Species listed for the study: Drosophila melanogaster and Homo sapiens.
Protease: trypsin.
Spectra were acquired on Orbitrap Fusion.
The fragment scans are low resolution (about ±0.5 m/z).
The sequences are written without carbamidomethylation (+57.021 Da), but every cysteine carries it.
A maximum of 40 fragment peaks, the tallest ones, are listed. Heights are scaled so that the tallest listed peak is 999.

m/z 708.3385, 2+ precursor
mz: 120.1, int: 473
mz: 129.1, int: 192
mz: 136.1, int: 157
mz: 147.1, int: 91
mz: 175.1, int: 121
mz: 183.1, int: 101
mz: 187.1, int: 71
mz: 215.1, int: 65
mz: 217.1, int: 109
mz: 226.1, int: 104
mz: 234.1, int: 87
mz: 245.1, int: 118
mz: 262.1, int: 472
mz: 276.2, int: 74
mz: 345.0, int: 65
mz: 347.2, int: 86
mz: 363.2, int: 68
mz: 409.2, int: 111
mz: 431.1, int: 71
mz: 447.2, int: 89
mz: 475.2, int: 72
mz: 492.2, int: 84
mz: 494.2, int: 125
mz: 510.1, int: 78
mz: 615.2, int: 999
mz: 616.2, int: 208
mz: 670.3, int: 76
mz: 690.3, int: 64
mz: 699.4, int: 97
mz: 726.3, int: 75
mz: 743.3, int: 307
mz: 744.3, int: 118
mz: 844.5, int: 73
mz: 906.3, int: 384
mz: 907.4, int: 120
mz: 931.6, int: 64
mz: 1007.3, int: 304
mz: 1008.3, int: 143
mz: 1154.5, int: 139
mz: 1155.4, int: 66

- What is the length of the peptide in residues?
  Length: 13 residues.

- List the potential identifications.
  FNFTYQPAGSGAR (confidence 99%)

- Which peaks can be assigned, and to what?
  615.2 [y7], 262.1 [b2], 906.3 [y9], 743.3 [y8], 1007.3 [y10], 616.2 [y7 iso1], 136.1 [Imm-Y], 1008.3 [y10 iso1], 1154.5 [y11], 175.1 [y1], 907.4 [y9 iso1], 245.1 [b2-NH3], 744.3 [y8 iso1], 409.2 [b3], 699.4 [parent-H2O^2], 447.2 [y5], 234.1 [a2], 492.2 [b4-H2O], 510.1 [b4], 726.3 [y8-NH3], 363.2 [y8-H2O^2], 1155.4 [y11 iso1]